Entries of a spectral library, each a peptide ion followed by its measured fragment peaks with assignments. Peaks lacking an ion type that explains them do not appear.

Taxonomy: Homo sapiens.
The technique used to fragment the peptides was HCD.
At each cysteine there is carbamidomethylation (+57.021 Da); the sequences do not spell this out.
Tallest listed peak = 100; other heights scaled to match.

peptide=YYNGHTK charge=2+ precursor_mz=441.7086
110.072 21 imm. H
129.102 6 y1-H2O
130.086 2 y1-NH3
136.076 100 imm. Y
147.112 2 y1
299.139 22 a2
556.281 28 y5
719.346 14 y6
How sure: 90%